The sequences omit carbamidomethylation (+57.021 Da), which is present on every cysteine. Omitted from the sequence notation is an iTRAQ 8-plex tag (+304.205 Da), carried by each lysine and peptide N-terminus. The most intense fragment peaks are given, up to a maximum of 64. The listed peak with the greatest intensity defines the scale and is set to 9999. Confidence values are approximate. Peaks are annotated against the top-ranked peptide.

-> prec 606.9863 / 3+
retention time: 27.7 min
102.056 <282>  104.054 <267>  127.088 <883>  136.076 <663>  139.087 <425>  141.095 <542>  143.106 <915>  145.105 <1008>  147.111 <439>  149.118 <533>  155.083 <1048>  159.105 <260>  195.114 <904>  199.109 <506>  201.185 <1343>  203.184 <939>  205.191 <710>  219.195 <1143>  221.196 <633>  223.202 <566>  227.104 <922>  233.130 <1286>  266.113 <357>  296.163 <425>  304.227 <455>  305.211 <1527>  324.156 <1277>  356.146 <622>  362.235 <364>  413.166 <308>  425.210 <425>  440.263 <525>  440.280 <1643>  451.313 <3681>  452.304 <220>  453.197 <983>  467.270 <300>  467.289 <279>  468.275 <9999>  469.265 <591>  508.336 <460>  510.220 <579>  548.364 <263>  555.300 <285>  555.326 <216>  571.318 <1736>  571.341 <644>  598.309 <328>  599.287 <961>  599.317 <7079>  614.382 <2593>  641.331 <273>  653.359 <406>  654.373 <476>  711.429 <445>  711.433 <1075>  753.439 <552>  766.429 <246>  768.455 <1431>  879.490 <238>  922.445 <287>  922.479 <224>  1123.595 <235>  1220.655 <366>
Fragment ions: 614.382 [y2], 711.433 [y3], 768.455 [y4], 1123.595 [y7], 1220.655 [y8], 468.275 [b1], 599.317 [b2], 879.490 [y5-H2O], 440.280 [a1], 571.318 [a2], 127.088 [int. GP-CO], 155.083 [int. GP], 195.114 [int. PP], 199.109 [int. PE-CO], 227.104 [int. PE], 324.156 [int. PPE], 356.146 [int. PEE], 413.166 [int. PEEG], 453.197 [int. PPEE], 510.220 [int. PPEEG], 102.056 [immonium E], 104.054 [immonium M], 136.076 [immonium Y], 305.211 [cleaved tag]
Sequences that fit:
- YMPPEEGPYK, probability 0.99
Precursor mass error: -6.2 ppm
Share of listed intensity explained: 60%
Cleavages seen: 6 of 9
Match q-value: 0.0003
Taxon: Felis catus
Neutral mass: 1817.937 Da
Residues the ladder does not order: P4-E6, Y9-K10

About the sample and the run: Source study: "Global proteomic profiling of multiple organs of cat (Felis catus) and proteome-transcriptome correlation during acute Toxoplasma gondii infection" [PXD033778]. Sample origin: Felis catus. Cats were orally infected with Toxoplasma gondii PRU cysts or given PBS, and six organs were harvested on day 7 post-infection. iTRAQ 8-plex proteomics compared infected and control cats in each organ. Sample conditions: time: 7 days post-infection. Digestion of the proteins employed trypsin. Data were collected on TripleTOF 5600.